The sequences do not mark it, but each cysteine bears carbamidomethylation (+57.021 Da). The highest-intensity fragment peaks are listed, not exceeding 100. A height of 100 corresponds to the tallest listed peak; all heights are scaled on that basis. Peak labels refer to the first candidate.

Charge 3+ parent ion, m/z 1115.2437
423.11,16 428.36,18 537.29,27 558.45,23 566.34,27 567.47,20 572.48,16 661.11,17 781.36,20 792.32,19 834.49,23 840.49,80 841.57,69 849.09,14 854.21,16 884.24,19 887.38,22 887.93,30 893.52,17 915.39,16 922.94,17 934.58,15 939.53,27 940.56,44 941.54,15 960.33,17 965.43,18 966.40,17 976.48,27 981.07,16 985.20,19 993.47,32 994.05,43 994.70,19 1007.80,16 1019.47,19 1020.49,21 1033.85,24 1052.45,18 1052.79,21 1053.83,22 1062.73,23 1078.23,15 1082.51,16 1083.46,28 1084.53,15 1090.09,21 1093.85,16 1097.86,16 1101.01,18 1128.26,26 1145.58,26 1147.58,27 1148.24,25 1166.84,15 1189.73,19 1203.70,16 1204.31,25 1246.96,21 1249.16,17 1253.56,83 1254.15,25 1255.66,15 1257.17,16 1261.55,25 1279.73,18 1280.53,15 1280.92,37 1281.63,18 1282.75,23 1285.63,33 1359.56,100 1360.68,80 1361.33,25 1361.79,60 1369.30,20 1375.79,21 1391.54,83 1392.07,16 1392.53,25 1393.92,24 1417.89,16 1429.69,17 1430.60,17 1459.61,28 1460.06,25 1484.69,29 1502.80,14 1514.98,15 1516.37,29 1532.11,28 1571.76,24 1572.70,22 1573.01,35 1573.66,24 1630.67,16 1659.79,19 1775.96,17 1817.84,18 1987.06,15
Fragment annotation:
ion	m/z
b15	1359.56
b15 isotope	1360.68
y8	840.49
y19++	993.47
y9	939.53
b21++	976.48
b17	1571.76
b10-H2O or y17++	887.38
b17 isotope	1572.70
b23++	1090.09
y13-NH3	1375.79
b11	1019.47
b13	1189.73
y12	1279.73
y4 or b5	428.36
y10	1052.45
y25++	1249.16
y21++	1078.23
y12 isotope	1280.53
Proposed peptides:
* GILSGHPDAGNGLAVPDGGEHINLIVPADELPAK - strong, 90%
Modifications: none | Monoisotopic mass: 3342.7208 Da | Precursor mass error: -3.5 ppm | Share of listed intensity explained: 24% | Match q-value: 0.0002 | Source protein: Inorganic diphosphatase (AB1Y20_015178, A0AB34JZM8) | Protein positions: 344-377 | Order not shown by the fragments: G1-A9, G10-N11, G12-L13, A14-V15, P16-D17, G18-H21, P27-K34

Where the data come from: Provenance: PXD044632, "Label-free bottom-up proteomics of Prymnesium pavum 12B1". Biological source: Prymnesium parvum. Recorded for this sample: strain: 12B1; material: lyophilized cell pellet; extract: tryptic peptides (urea/SDS lysate). The protease used was trypsin. The instrument in this experiment was Orbitrap Fusion; ions were fragmented by CID. The fragment scans are low resolution (about ±0.5 m/z).